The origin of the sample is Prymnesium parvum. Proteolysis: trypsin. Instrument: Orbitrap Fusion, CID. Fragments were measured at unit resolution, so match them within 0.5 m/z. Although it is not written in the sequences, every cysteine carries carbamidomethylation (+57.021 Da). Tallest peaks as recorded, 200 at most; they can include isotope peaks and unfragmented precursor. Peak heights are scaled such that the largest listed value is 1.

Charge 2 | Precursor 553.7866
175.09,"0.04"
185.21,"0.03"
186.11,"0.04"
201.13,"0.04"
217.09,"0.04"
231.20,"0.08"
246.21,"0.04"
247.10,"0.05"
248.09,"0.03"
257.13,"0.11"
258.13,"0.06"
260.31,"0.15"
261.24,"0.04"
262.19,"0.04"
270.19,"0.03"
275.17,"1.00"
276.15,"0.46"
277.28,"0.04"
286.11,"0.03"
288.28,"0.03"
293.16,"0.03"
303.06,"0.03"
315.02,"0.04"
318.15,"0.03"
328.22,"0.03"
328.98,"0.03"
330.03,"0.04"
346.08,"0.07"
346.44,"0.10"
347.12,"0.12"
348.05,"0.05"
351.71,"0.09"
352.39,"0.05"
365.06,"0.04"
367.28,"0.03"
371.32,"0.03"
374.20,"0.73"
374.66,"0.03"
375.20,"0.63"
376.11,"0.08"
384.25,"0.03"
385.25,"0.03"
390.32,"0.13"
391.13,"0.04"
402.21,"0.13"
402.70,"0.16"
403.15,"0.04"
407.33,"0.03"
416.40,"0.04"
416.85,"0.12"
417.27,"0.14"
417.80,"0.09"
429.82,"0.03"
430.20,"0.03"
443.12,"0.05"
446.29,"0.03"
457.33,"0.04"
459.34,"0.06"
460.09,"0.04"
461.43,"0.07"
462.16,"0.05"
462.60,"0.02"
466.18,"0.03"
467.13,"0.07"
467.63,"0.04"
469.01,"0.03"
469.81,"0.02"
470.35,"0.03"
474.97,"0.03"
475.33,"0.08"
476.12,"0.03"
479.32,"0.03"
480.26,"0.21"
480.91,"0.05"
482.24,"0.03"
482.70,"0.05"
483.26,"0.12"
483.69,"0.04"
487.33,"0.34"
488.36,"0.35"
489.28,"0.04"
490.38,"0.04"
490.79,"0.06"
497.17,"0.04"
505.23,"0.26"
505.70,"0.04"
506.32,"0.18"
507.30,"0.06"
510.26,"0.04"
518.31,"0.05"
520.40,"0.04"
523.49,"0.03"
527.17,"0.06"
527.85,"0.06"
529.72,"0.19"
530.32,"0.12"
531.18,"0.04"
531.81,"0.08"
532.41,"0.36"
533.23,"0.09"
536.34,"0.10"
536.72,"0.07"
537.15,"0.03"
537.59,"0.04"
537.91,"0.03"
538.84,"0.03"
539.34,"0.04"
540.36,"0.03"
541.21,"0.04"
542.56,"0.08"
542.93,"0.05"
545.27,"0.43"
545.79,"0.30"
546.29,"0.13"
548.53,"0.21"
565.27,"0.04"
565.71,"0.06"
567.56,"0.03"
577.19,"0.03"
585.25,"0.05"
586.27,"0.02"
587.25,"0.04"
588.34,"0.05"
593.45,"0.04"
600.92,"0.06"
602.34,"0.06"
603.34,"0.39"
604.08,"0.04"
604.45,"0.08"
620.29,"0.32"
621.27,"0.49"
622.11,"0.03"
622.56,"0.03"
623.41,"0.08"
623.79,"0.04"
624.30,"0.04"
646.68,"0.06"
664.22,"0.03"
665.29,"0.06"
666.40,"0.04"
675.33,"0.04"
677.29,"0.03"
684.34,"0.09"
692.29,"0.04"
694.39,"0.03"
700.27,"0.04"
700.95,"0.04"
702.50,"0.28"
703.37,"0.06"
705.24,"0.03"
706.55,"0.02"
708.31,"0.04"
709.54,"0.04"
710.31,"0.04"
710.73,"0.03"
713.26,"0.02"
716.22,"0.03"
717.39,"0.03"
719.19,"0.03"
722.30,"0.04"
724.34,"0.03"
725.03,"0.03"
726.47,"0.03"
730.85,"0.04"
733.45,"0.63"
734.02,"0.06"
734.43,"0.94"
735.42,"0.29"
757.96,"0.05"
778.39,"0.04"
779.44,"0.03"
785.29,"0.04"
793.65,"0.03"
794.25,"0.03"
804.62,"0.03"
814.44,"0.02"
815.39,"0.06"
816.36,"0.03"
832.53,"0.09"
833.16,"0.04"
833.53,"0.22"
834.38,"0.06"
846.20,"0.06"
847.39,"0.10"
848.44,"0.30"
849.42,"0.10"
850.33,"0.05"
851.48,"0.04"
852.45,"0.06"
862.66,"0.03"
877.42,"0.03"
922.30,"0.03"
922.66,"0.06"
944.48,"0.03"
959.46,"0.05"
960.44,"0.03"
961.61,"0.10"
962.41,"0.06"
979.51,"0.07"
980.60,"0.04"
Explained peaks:
390.32 → y3 +DKK
505.23 → y4 +D
620.29 → y5 +D
733.45 → y6 +I
832.53 → y7 +V
416.85 → y7^2
979.51 → y8 +F
374.20 → b3 +[Formyl]-VFV
487.33 → b4 +I
257.13 → b2-H2O
247.10 → a2
275.17 → y2 or b2
545.27 → precursor-H2O^2
391.13 → y3 isotope
980.60 → y8 isotope
Peptide candidates:
* [Formyl]-VFVIDDDKK | 90%
Modifications: formylation on the N-terminus
Chemical formula: C50H79N11O17
Theoretical neutral mass: 1105.5655 Da
Share of listed intensity explained: 24%
Bond coverage: 6 of 8
Precursor neutral mass: 1105.559 Da
Order taken from the database: D7-K9